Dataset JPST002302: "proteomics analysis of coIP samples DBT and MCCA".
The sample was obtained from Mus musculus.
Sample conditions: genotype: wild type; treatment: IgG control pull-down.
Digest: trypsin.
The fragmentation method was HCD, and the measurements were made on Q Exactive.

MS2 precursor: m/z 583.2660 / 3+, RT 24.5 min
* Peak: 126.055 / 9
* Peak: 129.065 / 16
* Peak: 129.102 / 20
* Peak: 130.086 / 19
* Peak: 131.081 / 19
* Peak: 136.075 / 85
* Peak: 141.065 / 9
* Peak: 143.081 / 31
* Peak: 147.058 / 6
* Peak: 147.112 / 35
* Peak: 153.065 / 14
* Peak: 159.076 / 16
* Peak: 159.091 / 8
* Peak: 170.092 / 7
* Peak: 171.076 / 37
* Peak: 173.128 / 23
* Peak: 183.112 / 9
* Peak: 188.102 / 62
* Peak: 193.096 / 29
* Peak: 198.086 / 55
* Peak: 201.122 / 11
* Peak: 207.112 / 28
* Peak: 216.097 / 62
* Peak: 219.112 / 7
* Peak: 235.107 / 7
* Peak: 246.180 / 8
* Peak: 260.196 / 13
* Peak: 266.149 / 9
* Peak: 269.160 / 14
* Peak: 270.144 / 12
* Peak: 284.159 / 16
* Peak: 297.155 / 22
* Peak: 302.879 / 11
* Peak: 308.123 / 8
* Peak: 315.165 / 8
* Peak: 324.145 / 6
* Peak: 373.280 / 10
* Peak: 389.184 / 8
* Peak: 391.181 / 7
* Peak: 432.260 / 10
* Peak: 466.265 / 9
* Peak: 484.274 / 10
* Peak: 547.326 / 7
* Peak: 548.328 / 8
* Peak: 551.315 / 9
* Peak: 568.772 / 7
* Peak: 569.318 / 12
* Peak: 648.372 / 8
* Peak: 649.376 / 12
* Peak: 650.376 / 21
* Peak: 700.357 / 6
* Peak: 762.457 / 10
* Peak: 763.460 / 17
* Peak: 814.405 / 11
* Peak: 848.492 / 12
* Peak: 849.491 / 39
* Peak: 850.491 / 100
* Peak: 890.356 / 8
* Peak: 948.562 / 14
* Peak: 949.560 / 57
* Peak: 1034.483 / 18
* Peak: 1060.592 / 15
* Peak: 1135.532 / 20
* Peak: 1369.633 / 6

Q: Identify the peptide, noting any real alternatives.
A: ASGYSFTGHNMYWVK
Match confidence: 99%

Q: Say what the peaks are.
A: y1-H2O = 129.102 | y1-NH3 = 130.086 | a2 = 131.081 | Imm-Y = 136.075 | b2-H2O = 141.065 | y1 = 147.112 | b2 = 159.076 | Imm-W = 159.091 | a3 = 188.102 | b3-H2O = 198.086 | b3 = 216.097 | y2 = 246.180 | int(SGY) = 308.123 | y3 = 432.260 | y8 = 1034.483 | y9 = 1135.532 | y11 = 1369.633

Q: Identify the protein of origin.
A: IgA heavy chain variable region (K7U6D5), residues 16 to 30.

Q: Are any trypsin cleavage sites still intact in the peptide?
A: None were missed.